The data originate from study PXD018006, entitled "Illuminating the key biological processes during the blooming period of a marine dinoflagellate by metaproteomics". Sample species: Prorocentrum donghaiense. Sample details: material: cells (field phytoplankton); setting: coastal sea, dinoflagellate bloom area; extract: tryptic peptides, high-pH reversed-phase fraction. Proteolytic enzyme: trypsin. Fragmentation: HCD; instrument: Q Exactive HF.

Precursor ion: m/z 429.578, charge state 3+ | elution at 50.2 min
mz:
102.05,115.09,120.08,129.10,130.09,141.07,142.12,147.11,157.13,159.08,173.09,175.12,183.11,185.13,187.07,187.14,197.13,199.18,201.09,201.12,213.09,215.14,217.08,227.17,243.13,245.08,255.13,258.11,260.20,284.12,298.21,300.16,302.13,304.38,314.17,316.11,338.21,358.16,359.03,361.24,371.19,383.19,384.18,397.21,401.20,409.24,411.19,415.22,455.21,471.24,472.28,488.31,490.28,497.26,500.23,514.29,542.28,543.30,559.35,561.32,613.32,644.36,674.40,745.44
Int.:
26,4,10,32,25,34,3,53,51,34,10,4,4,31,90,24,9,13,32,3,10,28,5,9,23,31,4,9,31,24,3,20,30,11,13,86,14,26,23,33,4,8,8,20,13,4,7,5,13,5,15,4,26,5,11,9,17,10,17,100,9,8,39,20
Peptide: GEELLALAETIK
Estimated probability: 95%
Could also be: AEELVALAETIK [5%]
Chemical formula: C57H99N13O20 | Calculated monoisotopic mass: 1285.7129 Da | Backbone bonds with an ion: 9 of 11 | Residues the ladder does not order: G1-E2
Peak identities for the first candidate:
* 147.11 = y(1)
* 260.20 = y(2)
* 361.24 = y(3)
* 490.28 = y(4)
* 561.32 = y(5)
* 674.40 = y(6)
* 745.44 = y(7)
* 187.07 = b(2)
* 316.11 = b(3)
* 542.28 = b(5)
* 613.32 = b(6)
* 129.10 = y(1)-H2O
* 130.09 = y(1)-NH3
* 411.19 = b(4)-H2O
* 159.08 = a(2)
* 514.29 = a(5)
* 157.13 = LA-CO internal
* 173.09 = AE-CO internal
* 185.13 = LA internal
* 187.14 = TI-CO internal
* 197.13 = TI-H2O internal
* 199.18 = LL-CO internal
* 201.09 = AE internal
* 215.14 = TI internal
* 227.17 = LL internal
* 243.13 = EL internal
* 284.12 = AET-H2O internal
* 298.21 = LLA internal
* 302.13 = AET internal
* 314.17 = LAE internal
* 415.22 = LAET internal
* 102.05 = imm. E